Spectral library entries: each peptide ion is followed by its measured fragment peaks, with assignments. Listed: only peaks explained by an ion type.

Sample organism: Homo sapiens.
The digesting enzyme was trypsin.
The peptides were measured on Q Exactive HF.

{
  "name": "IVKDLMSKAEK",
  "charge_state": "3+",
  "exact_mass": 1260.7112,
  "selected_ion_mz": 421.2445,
  "x": [104.054,129.102,130.086,147.113,185.165,201.123,213.159,216.134,228.171,229.117,244.129,258.145,276.155,343.199,347.191,416.215,418.213,447.191,456.281,461.241,516.769,525.284,562.321,574.821,693.357,806.442,904.436,921.468],
  "height": [286,9999,1371,1551,3535,252,348,800,239,413,705,716,202,275,1181,225,224,198,237,337,333,1697,1503,1120,1494,1676,186,2536],
  "ion": ["immonium M","y1-H2O","y1-NH3","y1","a2","internal DL-CO","b2","internal SK","internal VK","internal DL","internal KD","y2-H2O","y2","internal VKD","y3","internal SKAE","internal MSKA","internal DLMS","b4","y8++","y9-NH3++","y9++","y5","y10++","y6","y7","y8-NH3","y8"]
}
Certainty: 0.99

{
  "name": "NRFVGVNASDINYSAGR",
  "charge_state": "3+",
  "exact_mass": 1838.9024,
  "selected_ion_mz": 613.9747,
  "x": [120.081,129.102,136.076,157.096,158.092,159.076,175.119,232.140,303.175,390.208,517.286,553.272,574.313,645.378,650.288,667.320,673.372,780.397,787.414,895.422,982.450,1060.514],
  "height": [1313,6039,2639,1080,1237,1231,1161,806,953,4301,1758,3469,5937,1655,1457,9999,4174,2622,5336,2951,3127,5976],
  "ion": ["immonium F","internal VG-CO","immonium Y","internal VG","y1-NH3","internal AS","y1","y2","y3","y4","b4","y5","b5","a6","y6-NH3","y6","b6","y7","b7","y8","y9","b10"]
}
Certainty: 0.99